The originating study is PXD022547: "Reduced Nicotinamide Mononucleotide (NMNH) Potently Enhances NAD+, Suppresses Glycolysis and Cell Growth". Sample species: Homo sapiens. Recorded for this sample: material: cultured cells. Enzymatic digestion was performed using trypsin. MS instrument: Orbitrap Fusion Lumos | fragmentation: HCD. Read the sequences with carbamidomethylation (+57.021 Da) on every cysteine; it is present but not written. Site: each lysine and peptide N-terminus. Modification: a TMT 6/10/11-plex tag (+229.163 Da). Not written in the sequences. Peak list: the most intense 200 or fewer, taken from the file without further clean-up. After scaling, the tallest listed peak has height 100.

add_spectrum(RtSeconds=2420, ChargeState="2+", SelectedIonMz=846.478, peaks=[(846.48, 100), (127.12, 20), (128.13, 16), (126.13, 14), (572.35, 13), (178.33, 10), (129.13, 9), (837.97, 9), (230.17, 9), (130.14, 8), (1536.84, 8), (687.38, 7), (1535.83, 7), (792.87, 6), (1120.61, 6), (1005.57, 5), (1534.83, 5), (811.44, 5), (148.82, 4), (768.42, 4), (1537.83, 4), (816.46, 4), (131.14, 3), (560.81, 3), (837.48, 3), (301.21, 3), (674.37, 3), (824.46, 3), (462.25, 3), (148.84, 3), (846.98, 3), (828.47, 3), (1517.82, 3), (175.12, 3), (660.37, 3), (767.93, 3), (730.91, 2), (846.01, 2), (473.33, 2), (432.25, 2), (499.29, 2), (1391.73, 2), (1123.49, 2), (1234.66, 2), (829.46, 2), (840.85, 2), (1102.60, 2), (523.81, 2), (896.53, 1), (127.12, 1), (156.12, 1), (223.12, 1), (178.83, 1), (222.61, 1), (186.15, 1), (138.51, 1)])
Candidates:
- AMTKDN(+0.98)NLLGR, firm
Molecular formula: C66[13C]8H128N18[15N]2O22S | Calculated monoisotopic mass: 1690.9442 Da | Explained intensity: 72% | Cleavages seen: 8 of 10 | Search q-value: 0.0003
Annotated peaks: 126.13 -> reporter | 127.12 -> reporter | 128.13 -> reporter | 129.13 -> reporter | 130.14 -> reporter | 131.14 -> reporter | 175.12 -> y_1+ | 230.17 -> whole tag | 301.21 -> b_1+ | 432.25 -> b_2+ | 560.81 -> b_6++ | 572.35 -> y_5+ | 674.37 -> b_8++ | 687.38 -> y_6+ | 730.91 -> b_9++ | 837.48 -> parent-H2O++ | 837.97 -> parent-NH3++ | 846.48 -> parent++ | 846.98 -> parent++ M+1 | 1005.57 -> b_5+ | 1102.60 -> b_6-H2O+ | 1120.61 -> b_6+ | 1234.66 -> b_7+ | 1391.73 -> y_10+ | 1517.82 -> b_10+